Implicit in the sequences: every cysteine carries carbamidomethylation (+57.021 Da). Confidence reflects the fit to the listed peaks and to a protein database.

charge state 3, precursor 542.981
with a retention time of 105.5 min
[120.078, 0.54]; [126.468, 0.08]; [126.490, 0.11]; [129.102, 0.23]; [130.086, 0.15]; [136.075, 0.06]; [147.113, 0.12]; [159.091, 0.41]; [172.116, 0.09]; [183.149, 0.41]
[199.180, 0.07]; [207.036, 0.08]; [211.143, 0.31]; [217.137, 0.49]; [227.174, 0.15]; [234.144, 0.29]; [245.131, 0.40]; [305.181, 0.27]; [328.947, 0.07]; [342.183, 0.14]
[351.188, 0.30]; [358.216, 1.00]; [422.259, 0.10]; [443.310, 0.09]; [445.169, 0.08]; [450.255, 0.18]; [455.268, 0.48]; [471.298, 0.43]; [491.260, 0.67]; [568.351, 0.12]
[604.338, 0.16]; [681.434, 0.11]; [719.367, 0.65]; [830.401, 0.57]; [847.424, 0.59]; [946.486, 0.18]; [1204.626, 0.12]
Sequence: MLILPIVQDIWASK
Match probability: 99%
Modified residues: none; Elemental formula: C77H127N17O19S; Monoisotopic mass: 1625.9215 Da; Matched intensity: 78%; Bond coverage: 12 of 13; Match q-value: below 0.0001; From protein: HECT-type E3 ubiquitin transferase (SMACR_06263, A0A8S8ZDN5); Position in protein: 1375-1388; Protein's organism: Sordaria macrospora; Order not fixed by the main ion series: M1-L2
Fragment ions:
ion	m/z
y1-H2O	129.102
y1-NH3	130.086
y1	147.113
imm. W	159.091
internal LP-CO	183.149
internal LI-CO	199.180
internal LP	211.143
a2	217.137
internal LI	227.174
y2	234.144
b2	245.131
y3	305.181
y6-H2O++	351.188
b3	358.216
b4	471.298
y4	491.260
b5	568.351
y5	604.338
b6	681.434
y6	719.367
y7-NH3	830.401
y7	847.424
y8	946.486

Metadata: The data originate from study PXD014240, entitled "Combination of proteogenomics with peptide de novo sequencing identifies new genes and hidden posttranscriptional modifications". Sample from Sordaria macrospora. Recorded for this sample: strain: R19027 (wild type); genotype: wild type; genome: PRJNA391581; material: mycelium; time: 7 days; medium: BMM liquid medium; method: trypsin digestion, pH 8. The peptides result from digestion with trypsin.